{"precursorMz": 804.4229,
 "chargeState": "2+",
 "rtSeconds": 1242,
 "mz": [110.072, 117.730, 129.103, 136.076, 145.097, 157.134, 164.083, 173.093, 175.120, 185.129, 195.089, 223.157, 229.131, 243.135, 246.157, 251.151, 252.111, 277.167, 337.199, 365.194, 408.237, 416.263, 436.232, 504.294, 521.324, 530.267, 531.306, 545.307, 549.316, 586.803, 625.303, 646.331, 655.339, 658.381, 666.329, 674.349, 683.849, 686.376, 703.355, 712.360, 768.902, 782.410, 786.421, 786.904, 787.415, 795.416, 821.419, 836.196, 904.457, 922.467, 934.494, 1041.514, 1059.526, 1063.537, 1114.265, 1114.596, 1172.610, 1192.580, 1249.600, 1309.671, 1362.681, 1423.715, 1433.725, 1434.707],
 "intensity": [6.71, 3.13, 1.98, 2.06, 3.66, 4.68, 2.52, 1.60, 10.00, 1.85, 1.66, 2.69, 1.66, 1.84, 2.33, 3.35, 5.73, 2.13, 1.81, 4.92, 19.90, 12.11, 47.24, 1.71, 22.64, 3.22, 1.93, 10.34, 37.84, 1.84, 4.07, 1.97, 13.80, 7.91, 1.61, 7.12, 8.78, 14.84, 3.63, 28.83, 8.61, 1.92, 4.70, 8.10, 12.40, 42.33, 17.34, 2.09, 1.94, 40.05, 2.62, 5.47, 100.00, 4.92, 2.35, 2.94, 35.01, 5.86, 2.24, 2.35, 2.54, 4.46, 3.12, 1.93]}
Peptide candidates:
#1 ALGGHIHTFEEGLAR: high
PTMs: none
Bond coverage: 14 of 14
Organism: Nitratidesulfovibrio vulgaris
Observed mass: 1606.831 Da
What each peak is:
- imm H, 110.07
- a2, 157.13
- y1, 175.12
- b2, 185.13
- int(GH), 195.09
- int(HI-CO), 223.16
- y2-NH3, 229.13
- y2, 246.16
- int(HI), 251.15
- int(GGH), 252.11
- int(LGGH), 365.19
- a5, 408.24
- y4, 416.26
- b5, 436.23
- a6, 521.32
- y9^2, 530.27
- b6-H2O, 531.31
- y5, 545.31
- b6, 549.32
- y10^2, 586.80
- b12^2, 625.30
- y11-H2O^2, 646.33
- y11^2, 655.34
- a7, 658.38
- y6, 674.35
- y12^2, 683.85
- b7, 686.38
- y13-H2O^2, 703.36
- y13^2, 712.36
- y14^2, 768.90
- prec-H2O^2, 795.42
- y7, 821.42
- y8-H2O, 904.46
- y8, 922.47
- b9, 934.49
- y9-H2O, 1041.51
- y9, 1059.53
- b10, 1063.54
- y10, 1172.61
- b11, 1192.58
- b12, 1249.60
- y11, 1309.67
- b13, 1362.68
- y13, 1423.72
- b14, 1433.73

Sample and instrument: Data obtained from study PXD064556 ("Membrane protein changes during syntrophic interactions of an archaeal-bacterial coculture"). Species listed for the study: Nitratidesulfovibrio vulgaris str. Hildenborough and Methanococcus maripaludis S2. Experimental condition: material: whole cells; medium: CCMA medium, anaerobic, 37 °C; time: stationary phase. The proteins had been digested by trypsin. Setup: Orbitrap Exploris 480, HCD.